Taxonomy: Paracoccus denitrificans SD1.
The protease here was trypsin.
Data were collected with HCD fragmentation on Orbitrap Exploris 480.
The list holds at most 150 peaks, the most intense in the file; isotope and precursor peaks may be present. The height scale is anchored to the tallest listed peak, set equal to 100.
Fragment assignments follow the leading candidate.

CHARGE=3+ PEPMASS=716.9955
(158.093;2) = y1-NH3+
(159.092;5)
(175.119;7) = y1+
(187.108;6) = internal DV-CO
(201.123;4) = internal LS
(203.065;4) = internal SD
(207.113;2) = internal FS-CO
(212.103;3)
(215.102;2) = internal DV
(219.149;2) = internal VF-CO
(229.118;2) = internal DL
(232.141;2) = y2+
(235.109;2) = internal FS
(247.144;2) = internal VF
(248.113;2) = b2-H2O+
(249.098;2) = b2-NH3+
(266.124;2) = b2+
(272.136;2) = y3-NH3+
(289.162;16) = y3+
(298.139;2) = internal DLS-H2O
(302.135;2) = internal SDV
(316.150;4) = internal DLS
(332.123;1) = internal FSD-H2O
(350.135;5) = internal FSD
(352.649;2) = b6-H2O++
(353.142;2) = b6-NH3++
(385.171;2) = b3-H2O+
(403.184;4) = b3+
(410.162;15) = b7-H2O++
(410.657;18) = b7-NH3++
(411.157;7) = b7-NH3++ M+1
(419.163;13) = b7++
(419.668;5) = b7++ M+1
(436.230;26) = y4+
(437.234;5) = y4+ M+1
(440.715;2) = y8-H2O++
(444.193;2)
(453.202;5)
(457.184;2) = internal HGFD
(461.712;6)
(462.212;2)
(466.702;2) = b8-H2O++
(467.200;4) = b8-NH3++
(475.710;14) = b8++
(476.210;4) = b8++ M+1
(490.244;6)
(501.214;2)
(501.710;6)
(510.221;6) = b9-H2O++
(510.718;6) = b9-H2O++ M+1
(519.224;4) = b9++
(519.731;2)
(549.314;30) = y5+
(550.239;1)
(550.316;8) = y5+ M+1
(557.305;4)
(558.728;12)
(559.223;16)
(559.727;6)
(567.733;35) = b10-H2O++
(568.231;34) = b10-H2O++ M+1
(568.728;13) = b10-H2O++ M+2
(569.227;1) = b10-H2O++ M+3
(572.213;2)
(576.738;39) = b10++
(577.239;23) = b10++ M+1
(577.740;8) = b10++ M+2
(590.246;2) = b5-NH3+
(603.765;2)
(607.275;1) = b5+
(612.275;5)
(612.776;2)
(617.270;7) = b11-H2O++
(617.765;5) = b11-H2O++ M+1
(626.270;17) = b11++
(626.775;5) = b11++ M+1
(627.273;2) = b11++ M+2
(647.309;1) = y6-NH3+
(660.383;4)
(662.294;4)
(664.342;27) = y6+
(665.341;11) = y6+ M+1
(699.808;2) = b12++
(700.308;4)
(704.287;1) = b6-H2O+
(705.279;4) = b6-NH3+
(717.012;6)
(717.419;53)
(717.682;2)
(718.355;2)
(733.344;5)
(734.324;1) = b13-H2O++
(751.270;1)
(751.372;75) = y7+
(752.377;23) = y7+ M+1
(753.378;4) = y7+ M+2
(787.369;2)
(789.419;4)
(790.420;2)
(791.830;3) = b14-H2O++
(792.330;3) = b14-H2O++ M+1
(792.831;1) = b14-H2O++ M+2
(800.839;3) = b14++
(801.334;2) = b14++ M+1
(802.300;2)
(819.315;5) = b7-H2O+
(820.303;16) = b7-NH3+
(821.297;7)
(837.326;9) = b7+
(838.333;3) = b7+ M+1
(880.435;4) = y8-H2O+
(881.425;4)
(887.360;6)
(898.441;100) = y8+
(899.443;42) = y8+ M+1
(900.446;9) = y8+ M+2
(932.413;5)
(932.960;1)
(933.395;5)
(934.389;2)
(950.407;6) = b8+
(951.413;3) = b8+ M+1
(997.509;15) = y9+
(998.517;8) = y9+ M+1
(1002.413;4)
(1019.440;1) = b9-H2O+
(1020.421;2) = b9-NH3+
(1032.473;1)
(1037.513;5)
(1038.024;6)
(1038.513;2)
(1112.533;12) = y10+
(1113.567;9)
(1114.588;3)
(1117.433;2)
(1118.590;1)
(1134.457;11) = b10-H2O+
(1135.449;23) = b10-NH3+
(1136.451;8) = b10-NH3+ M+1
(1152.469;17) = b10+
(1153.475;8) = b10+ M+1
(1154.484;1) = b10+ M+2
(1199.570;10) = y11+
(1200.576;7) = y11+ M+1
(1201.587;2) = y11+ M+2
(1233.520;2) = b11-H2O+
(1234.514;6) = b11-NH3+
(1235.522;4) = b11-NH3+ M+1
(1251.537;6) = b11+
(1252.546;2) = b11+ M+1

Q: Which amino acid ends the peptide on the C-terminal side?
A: R = arginine.

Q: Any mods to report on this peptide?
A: No, there is none to report.

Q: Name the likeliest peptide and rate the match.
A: QHHGFDDLSDVFSDLFGGR [99%]

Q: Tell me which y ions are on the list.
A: y1, y2, y3, y4, y5, y6, y7, y8, y9, y10 and y11.

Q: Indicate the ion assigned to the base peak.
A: m/z 898.441: y8+, the last 8 residues (FSDLFGGR), charge 1+.

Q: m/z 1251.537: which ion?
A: m/z 1251.537, ion b11+, the first 11 residues (QHHGFDDLSDV), charge 1+.